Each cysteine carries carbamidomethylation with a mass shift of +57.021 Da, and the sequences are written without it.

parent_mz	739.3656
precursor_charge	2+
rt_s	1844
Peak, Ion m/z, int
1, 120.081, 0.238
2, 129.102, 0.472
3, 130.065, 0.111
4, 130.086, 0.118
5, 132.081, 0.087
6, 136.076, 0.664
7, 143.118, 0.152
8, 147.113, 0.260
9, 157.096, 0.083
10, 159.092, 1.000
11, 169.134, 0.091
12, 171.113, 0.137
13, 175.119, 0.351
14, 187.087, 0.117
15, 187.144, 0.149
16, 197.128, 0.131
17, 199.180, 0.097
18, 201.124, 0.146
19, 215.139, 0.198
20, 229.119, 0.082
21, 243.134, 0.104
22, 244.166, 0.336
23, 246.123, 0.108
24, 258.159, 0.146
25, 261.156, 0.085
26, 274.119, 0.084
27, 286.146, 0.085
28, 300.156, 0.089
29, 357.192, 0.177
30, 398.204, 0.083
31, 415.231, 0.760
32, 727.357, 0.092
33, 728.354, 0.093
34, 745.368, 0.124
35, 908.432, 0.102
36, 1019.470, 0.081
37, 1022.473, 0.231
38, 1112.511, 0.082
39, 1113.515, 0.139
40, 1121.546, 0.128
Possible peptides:
1) ITMLTAYDYSTAK | 0.90
Mods: none
Theoretical neutral mass: 1476.7170 Da
Order not shown by the fragments: I1-T2, M3-L4, T5-A12
Peak annotations: 129.102 -> y1-H2O, 130.086 -> y1-NH3, 136.076 -> imm(Y), 147.113 -> y1, 187.144 -> a2, 197.128 -> b2-H2O, 201.124 -> y2-NH3, 215.139 -> b2, 1019.470 -> y9

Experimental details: Digestion: trypsin. How were the spectra acquired? On Q Exactive HF, using HCD.